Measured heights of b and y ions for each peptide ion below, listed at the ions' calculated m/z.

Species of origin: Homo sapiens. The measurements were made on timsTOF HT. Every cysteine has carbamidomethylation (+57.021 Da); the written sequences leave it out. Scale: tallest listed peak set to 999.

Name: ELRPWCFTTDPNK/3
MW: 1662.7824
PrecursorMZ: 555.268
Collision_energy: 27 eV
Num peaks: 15
358.208 685 y3
399.235 872 b3
473.235 284 y4
495.237 637 b7^2
574.283 598 y5
633.285 568 y10^2
675.331 970 y6
682.367 617 b5
702.324 666 b11^2
711.335 999 y11^2
767.877 588 y12^2
822.399 558 y7
842.398 637 b6
982.430 920 y8
989.466 598 b7

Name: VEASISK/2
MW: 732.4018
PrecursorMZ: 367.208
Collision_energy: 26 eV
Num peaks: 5
229.118 619 b2
234.145 271 y2
434.261 548 y4
505.298 999 y5
634.341 728 y6

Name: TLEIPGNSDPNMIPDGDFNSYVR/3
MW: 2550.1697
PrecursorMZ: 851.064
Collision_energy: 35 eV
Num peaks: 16
344.182 357 b3
457.266 673 b4
524.283 238 y4
585.265 999 y10^2
641.807 259 y11^2
785.394 321 y6
900.421 202 y7
927.442 181 b9
1047.963 378 y19^2
1072.469 129 y9
1138.537 150 b11
1169.026 238 y21^2
1169.522 217 y10
1269.578 347 b12
1282.606 290 y11
1382.662 290 b13

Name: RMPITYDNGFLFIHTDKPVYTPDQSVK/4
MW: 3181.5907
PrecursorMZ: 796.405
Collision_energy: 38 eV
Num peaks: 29
461.272 360 y4
498.286 849 b4
524.748 469 b9^2
567.295 836 y10^2
598.282 666 b10^2
599.333 652 b5
654.824 571 b11^2
673.352 380 y6
688.856 380 y12^2
728.358 408 b12^2
739.380 285 y13^2
762.397 320 b6
774.399 768 y7
807.910 700 y14^2
864.452 449 y15^2
877.424 231 b7
903.953 999 b15^2
937.463 550 y8
937.986 442 y16^2
961.467 612 b16^2
994.528 428 y17^2
1025.514 367 b17^2
1036.531 340 y9
1048.488 238 b9
1096.573 251 y19^2
1123.575 299 b19^2
1133.584 408 y10
1195.556 299 b10
1255.630 306 b21^2

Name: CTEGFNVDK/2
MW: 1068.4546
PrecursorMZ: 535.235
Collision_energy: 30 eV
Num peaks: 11
262.086 152 b2
262.140 265 y2
361.208 269 y3
448.150 287 b4
475.251 269 y4
595.218 209 b5
622.320 209 y5
679.341 999 y6
709.261 243 b6
808.384 191 y7
909.431 517 y8

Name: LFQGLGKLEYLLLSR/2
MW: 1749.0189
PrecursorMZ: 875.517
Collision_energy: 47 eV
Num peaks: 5
262.151 999 y2
893.509 739 y7
1006.593 859 y8
1191.710 679 y10
1262.714 959 b11

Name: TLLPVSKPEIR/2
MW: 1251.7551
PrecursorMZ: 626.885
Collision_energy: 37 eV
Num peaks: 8
288.203 472 y2
328.223 271 b3
514.298 472 y4
642.393 294 y5
729.425 519 y6
828.494 999 y7
925.547 589 y8
1038.631 287 y9

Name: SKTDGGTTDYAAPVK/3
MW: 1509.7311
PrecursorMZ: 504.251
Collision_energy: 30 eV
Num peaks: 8
343.234 211 y3
414.271 582 y4
432.209 405 b4
485.308 217 y5
648.372 245 y6
763.398 634 y7
863.374 999 b9
864.446 228 y8

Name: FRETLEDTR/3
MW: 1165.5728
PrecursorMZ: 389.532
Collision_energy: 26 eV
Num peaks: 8
276.167 999 y2
304.177 714 b2
391.194 801 y3
433.219 452 b3
520.236 658 y4
534.267 389 b4
633.320 357 y5
647.351 309 b5

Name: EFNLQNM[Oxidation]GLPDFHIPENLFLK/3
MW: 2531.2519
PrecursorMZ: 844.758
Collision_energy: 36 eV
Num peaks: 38
260.197 53 y2
277.118 227 b2
391.161 395 b3
407.265 190 y3
430.747 184 y7^2
504.245 286 b4
520.349 88 y4
555.819 190 y9^2
629.353 368 y10^2
632.304 157 b5
634.392 259 y5
686.867 184 y11^2
735.393 377 y12^2
746.347 103 b6
763.435 40 y6
780.351 147 b13^2
791.935 286 y13^2
820.446 624 y14^2
836.893 83 b14^2
860.488 999 y7
893.382 80 b7
893.963 481 y15^2
949.941 66 b16^2
950.404 75 b8
950.985 818 y16^2
973.572 114 y8
1006.962 111 b17^2
1015.014 335 y17^2
1063.488 203 b9
1063.504 60 b18^2
1071.556 370 y18^2
1110.631 160 y9
1128.578 256 y19^2
1193.580 72 b20^2
1257.699 76 y10
1275.567 49 b11
1469.779 89 y12
1639.884 164 y14

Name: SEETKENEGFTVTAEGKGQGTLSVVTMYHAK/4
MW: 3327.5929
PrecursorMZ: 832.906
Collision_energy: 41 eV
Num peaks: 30
288.137 428 b5^2
346.124 491 b3
355.209 571 y3
447.172 404 b4
518.272 539 y4
576.246 888 b10^2
626.770 975 b11^2
649.313 452 y5
653.845 579 y12^2
726.828 785 b13^2
750.360 658 y6
818.353 238 b7
826.868 460 b15^2
849.429 611 y7
903.464 824 y17^2
938.983 793 y18^2
947.395 516 b8
948.497 373 y8
989.507 293 y19^2
1035.529 476 y9
1039.041 571 y20^2
1040.477 611 b20^2
1089.565 396 y21^2
1091.001 999 b21^2
1147.543 666 b22^2
1148.613 357 y10
1151.485 452 b10
1191.059 317 b23^2
1240.593 357 b24^2
1351.601 309 b12

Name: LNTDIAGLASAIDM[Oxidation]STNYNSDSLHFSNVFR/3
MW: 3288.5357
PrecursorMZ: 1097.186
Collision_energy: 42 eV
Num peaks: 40
322.187 251 y2
329.182 349 b3
444.209 999 b4
510.275 404 y8^2
553.791 306 y9^2
557.293 846 b5
611.304 546 y10^2
622.331 306 y5
628.330 622 b6
654.820 273 y11^2
685.352 317 b7
711.842 344 y12^2
769.399 273 y6
793.373 524 y13^2
798.436 644 b8
850.395 202 y14^2
869.473 284 b9
900.919 355 y15^2
906.458 224 y7
944.435 491 y16^2
956.505 169 b10
1017.952 235 y17^2
1019.542 169 y8
1027.542 355 b11
1075.466 786 y18^2
1132.008 355 y19^2
1140.626 229 b12
1167.526 617 y20^2
1211.042 824 y21^2
1246.561 699 y22^2
1255.653 251 b13
1303.103 284 y23^2
1331.614 590 y24^2
1334.613 229 b25^2
1367.132 628 y25^2
1423.674 339 y26^2
1481.188 213 y27^2
1484.685 218 b28^2
1531.712 191 y28^2
1558.219 235 b29^2